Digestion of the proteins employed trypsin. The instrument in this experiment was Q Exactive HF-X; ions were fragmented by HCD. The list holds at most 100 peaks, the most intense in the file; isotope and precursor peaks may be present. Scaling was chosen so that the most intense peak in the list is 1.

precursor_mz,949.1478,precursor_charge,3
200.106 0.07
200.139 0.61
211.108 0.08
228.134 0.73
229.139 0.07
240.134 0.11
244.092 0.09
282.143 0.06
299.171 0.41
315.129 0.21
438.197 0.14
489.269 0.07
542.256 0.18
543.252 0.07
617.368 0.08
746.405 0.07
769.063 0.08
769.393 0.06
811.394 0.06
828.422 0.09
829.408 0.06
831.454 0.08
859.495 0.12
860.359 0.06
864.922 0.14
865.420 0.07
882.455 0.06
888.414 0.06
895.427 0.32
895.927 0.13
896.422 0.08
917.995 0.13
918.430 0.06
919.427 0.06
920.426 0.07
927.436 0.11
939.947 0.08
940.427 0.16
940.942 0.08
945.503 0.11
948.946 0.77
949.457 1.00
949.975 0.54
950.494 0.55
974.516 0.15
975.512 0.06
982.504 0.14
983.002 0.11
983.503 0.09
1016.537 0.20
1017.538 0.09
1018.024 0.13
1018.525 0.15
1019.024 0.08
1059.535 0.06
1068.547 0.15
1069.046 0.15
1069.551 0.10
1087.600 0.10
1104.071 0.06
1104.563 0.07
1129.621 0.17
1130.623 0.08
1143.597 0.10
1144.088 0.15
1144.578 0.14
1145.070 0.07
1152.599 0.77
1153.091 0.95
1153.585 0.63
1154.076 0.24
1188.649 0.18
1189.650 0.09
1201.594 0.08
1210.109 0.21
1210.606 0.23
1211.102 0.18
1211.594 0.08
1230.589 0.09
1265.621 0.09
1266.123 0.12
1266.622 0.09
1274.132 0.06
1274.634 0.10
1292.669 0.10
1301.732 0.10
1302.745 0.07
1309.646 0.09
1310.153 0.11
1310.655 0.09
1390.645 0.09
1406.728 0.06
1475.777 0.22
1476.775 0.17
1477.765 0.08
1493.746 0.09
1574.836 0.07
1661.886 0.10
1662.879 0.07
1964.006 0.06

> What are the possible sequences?
NLAQDPATASNTSVC[Propionamide]LTLDLEKDQVK
Posterior probability: 90%

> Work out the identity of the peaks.
489.269 (y4), 617.368 (y5), 746.405 (y6), 859.495 (y7), 974.516 (y8), 1087.600 (y9), 1188.649 (y10), 1301.732 (y11), 1475.777 (y12), 1574.836 (y13), 1661.886 (y14), 831.454 (y14 2+), 1964.006 (y17), 982.504 (y17 2+), 1018.024 (y18 2+), 1068.547 (y19 2+), 1104.071 (y20 2+), 1152.599 (y21 2+), 1210.109 (y22 2+), 1274.132 (y23 2+), 1309.646 (y24 2+), 228.134 (b2), 299.171 (b3), 542.256 (b5), 811.394 (b8), 1059.535 (y19-H2O 2+), 1143.597 (y21-H2O 2+), 1201.594 (y22-NH3 2+), 1265.621 (y23-NH3 2+), 211.108 (b2-NH3), 282.143 (b3-NH3), 200.139 (a2), 244.092 (QD internal), 315.129 (AQD internal), 229.139 (b2 13C), 975.512 (y8 13C), 983.002 (y17 2+ 13C), 983.503 (y17 2+ 13C2), 1018.525 (y18 2+ 13C), 1019.024 (y18 2+ 13C2), 1069.046 (y19 2+ 13C), 1069.551 (y19 2+ 13C2), 1104.563 (y20 2+ 13C), 1153.091 (y21 2+ 13C), 1153.585 (y21 2+ 13C2), 1154.076 (y21 2+ 13C3), 1189.650 (y10 13C), 1210.606 (y22 2+ 13C), 1211.102 (y22 2+ 13C2), 1211.594 (y22 2+ 13C3), 1266.123 (y23-NH3 2+ 13C), 1266.622 (y23-NH3 2+ 13C2), 1274.634 (y23 2+ 13C), 1302.745 (y11 13C), 1310.153 (y24 2+ 13C), 1310.655 (y24 2+ 13C2), 1476.775 (y12 13C), 1662.879 (y14 13C)

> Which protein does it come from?
D-3-phosphoglycerate dehydrogenase (PDGH, D7FLK7), residues 885 to 910.

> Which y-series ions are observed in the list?
y4, y5, y6, y7, y8, y9, y10, y11, y12, y13, y14, y17, y18, y19, y20, y21, y22, y23 and y24.

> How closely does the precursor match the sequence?
Calc. m/z 949.1464, error +1.4 ppm.